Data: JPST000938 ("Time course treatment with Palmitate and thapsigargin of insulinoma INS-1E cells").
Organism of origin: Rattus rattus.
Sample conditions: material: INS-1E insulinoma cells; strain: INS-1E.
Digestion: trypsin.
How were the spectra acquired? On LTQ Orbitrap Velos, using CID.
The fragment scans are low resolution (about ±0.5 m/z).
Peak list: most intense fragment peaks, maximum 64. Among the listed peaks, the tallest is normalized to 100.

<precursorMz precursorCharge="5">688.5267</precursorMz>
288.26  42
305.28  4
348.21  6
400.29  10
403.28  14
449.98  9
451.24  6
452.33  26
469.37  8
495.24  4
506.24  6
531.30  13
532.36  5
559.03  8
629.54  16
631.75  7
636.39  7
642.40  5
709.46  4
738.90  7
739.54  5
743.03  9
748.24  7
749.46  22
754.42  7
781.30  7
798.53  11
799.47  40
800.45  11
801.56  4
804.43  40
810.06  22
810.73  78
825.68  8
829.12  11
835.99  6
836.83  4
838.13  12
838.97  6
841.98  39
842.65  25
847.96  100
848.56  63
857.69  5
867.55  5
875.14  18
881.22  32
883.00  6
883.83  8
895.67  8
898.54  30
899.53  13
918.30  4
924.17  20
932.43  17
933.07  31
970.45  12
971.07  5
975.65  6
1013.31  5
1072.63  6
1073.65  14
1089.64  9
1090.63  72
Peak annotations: 400.29: b3++, 403.28: y3, 449.98: b4++, 452.33: b1, 531.30: y4, 532.36: y4 isotope, 642.40: a2, 738.90: y13++, 743.03: y20+++, 799.47: b3, 800.45: b3 isotope, 810.06: y22+++, 825.68: b11++, 829.12: y15-H2O++, 838.13: y15++, 847.96: y23+++, 881.22: y24+++, 883.00: b12++, 895.67: y16++, 898.54: b4, 899.53: b4 isotope, 924.17: y25+++, 932.43: b22+++, 970.45: b23+++
Interpretation: (+304.21)-FW(+31.99)EVISDEHGIDPTGTYHGDSDLQLDR, high
Molecular formula: C143[13C]7H220N39[15N]O53 | Intensity explained: 41% | Protein: Tubulin beta-5 chain (Tubb5, P69897) | Residues the ladder does not order: S6-D7, E8-I11, P13-T14, G15-D22, L25-R27